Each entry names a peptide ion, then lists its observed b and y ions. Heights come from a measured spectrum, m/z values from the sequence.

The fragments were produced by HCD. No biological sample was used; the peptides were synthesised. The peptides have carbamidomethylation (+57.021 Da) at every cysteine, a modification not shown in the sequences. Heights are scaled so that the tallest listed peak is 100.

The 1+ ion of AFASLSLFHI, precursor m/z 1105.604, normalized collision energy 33
219.1128	18	b2
269.1608	100	y2
290.1499	14	b3
377.1819	13	b4
416.2292	35	y3
490.2660	8	b5
529.3133	9	y4
577.2980	10	b6
616.3453	18	y5
690.3821	5	b7
729.4294	2	y6
816.4614	3	y7
837.4505	3	b8
887.4985	4	y8
974.5094	13	b9

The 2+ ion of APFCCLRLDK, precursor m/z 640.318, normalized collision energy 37
147.1128	15	y1
169.0972	52	b2
262.1397	10	y2
316.1656	7	b3
375.2238	5	y3
402.7234	1	y6(2+)
453.2097	1	b7(2+)
476.1962	3	b4
482.7388	14	y7(2+)
531.3250	14	y4
556.2730	19	y8(2+)
567.2651	2	b9(2+)
604.7994	46	y9(2+)
636.2269	1	b5
644.4090	14	y5
804.4396	43	y6
905.4120	5	b7
964.4703	100	y7
1018.4961	1	b8
1111.5387	90	y8
1133.5231	4	b9
1208.5914	7	y9

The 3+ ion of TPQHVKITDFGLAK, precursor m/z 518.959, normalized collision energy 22
147.1128	38	y1
199.1077	15	b2
346.1979	60	b6(2+)
402.7400	71	b7(2+)
432.7449	18	y8(2+)
453.2638	92	b8(2+)
464.2252	11	b4
496.7924	42	y9(2+)
510.7773	64	b9(2+)
535.3239	61	y5
546.3266	17	y10(2+)
563.2936	18	b5
614.8561	43	y11(2+)
650.3508	54	y6
669.3643	19	b12(2+)
678.8853	69	y12(2+)
691.3886	49	b6
704.8828	19	b13(2+)
727.4117	100	y13(2+)
751.3985	85	y7
864.4825	56	y8